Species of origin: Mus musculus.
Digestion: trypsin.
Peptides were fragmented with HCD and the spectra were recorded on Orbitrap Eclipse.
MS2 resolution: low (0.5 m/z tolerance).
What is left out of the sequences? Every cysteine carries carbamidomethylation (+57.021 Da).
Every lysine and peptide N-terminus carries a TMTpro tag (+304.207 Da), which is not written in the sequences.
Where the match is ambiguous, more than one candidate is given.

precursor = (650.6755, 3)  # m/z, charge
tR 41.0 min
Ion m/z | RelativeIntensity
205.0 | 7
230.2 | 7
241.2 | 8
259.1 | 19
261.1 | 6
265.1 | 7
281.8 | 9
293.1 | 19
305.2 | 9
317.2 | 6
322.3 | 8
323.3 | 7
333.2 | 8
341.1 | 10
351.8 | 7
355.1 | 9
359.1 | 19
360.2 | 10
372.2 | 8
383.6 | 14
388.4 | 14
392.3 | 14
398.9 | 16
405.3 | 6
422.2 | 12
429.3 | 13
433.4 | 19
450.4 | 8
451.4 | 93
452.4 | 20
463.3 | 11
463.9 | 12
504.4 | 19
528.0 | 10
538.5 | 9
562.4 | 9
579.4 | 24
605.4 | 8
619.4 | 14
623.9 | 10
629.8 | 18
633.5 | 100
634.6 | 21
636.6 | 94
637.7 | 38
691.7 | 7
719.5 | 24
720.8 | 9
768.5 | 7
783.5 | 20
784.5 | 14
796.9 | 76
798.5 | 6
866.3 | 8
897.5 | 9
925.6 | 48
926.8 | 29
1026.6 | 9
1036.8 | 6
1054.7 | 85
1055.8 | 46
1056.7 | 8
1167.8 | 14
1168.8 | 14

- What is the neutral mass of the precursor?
  Take the m/z, subtract 1.00728, multiply what remains by 3, and you get 1949.005 Da.

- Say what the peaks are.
  392.3 -> y4²⁺ | 405.3 -> a1 | 433.4 -> b1 | 451.4 -> y1 | 452.4 -> y1 M+1 | 463.3 -> b5²⁺ | 504.4 -> b2 | 528.0 -> b6²⁺ | 579.4 -> y2 | 605.4 -> a3 | 619.4 -> y3-NH3 | 633.5 -> b3 | 634.6 -> b3 M+1 | 636.6 -> y3 | 637.7 -> y3 M+1 | 768.5 -> a4 | 783.5 -> y4 | 925.6 -> b5 | 926.8 -> b5 M+1 | 1036.8 -> b6-H2O | 1054.7 -> b6 | 1055.8 -> b6 M+1 | 1167.8 -> b7

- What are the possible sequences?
  QAEYEELM(+15.99)GQK (secure)